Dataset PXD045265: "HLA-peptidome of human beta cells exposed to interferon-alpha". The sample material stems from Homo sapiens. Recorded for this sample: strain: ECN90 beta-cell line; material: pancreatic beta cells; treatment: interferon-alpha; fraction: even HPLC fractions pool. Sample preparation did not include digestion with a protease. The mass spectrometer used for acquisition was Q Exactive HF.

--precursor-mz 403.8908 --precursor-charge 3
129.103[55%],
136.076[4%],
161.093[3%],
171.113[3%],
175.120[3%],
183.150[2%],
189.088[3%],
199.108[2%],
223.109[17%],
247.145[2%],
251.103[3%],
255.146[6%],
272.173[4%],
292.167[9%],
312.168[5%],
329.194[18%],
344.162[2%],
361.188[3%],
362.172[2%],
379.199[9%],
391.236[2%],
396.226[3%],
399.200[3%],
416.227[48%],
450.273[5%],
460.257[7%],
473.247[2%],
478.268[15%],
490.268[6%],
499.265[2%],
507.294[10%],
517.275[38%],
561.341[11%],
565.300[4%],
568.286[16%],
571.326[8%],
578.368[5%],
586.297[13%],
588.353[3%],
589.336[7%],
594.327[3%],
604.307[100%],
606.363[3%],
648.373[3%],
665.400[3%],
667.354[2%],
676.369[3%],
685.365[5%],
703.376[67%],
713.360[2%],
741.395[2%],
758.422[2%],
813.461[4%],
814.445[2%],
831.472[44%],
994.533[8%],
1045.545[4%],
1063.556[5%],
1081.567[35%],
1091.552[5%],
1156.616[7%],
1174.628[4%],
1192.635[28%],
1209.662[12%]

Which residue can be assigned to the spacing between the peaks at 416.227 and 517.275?
The step is 101.048; threonine (T) has residue mass 101.048 and matches it.

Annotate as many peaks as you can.
y1 175.12; y2 272.17; y3 329.19; y4 416.23; y5 517.28; y6 604.31; y7 703.38; y8 831.47; y9 994.53; y10 1081.57; b3 379.20; b4 507.29; b5 606.36; y2-17 255.15; y3-17 312.17; y4-17 399.20; y5-18 499.27; y6-18 586.30; y7-18 685.37; y8-18 813.46; y8-17 814.45; y10-18 1063.56; b2-17 199.11; b3-18 361.19; b3-17 362.17; b4-17 490.27; b5-18 588.35; b5-17 589.34; b6-17 676.37; a5 578.37; p 1209.66; internal ST-28 161.09; internal ST 189.09; internal SY-28 223.11; internal SY 251.10; internal YK 292.17; internal YKV 391.24; internal SYKV 478.27; immonium Y 136.08

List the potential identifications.
KSYKVSTSGPR
Match confidence: very strong

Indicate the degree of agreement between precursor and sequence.
The deviation from the calculated m/z of 403.8911 is -0.6 ppm.